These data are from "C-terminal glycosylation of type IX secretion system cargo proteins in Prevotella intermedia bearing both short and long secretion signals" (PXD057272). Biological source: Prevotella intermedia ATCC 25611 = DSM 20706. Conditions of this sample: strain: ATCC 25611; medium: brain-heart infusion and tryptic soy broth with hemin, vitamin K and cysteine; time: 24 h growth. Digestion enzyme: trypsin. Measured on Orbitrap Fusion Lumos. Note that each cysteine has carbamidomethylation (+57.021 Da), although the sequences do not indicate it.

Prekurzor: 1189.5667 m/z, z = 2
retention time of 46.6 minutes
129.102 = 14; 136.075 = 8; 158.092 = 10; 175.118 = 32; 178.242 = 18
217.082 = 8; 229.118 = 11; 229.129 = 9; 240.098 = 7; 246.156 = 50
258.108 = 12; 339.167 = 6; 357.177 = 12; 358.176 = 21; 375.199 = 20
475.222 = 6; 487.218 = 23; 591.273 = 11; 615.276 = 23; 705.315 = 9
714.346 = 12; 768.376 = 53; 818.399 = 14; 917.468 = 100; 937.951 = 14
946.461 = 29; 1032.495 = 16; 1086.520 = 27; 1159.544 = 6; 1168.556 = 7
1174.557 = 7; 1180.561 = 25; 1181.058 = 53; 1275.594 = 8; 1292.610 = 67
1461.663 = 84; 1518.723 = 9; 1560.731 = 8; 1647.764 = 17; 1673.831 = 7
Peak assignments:
175.12: y1
246.16: y2
375.20: y3
591.27: y5
705.32: y6
818.40: y7
917.47: y8
1032.50: y9
1292.61: y11
768.38: y13++
946.46: y16++
358.18: b3
487.22: b4
615.28: b5
714.35: b6
1086.52: b9
1461.66: b12
1560.73: b13
937.95: b16++
158.09: y1-NH3
229.13: y2-NH3
1275.59: y11-NH3
1518.72: y13-NH3
1647.76: y14-NH3
1180.56: prec-H2O++
1181.06: prec-NH3++
217.08: internal ES
229.12: internal VE
240.10: internal EQ-H2O
258.11: internal EQ
339.17: internal VEQ-H2O
357.18: internal VEQ
475.22: internal PYDV
136.08: imm Y
Best match: [-18.0106]-EFVEQVESRPYDVLNSEEAR
Assignment confidence: 0.75
Other contenders: anything else (0.25)
Precursor neutral mass: 2377.119 Da